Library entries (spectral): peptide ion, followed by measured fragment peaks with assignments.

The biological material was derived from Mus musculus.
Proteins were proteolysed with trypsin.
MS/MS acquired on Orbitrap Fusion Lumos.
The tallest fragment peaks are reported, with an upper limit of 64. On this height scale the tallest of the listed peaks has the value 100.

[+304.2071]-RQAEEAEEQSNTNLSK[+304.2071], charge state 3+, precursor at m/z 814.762
149.20 5
149.22 4
149.23 4
171.12 12
200.14 5
216.10 14
230.17 9
276.36 4
295.10 5
305.21 5 cleaved tag
323.12 5
327.45 5
331.77 4
383.23 6
395.23 4 b4^2+
451.32 5 y1
461.31 5 b1
467.31 15
522.35 6
538.35 5 y2
545.79 8
554.35 54
610.31 9
623.82 4
624.76 5
660.41 6 b3
667.43 27
668.86 5
772.43 8 b4-NH3
781.47 16
793.75 6
809.09 11 precursor-NH3^3+
822.40 9
856.92 6
866.42 9
901.47 9 b5-NH3
918.50 13 b5
919.99 5
989.53 13 b6
996.56 10
1090.58 11 a7
1101.55 5 b7-NH3
1109.56 6
1118.57 53 b7
1124.56 6
1133.07 10
1219.62 16 a8
1230.58 7 b8-NH3
1247.62 83 b8
1264.64 17
1347.68 21 a9
1375.68 100 b9
1418.72 16
1446.71 44
1560.76 52
1617.82 23
1627.94 11
1633.81 9
1661.80 17
1757.82 7
1775.85 21
1888.92 11
2249.12 12
2266.13 28
Confidence: 99%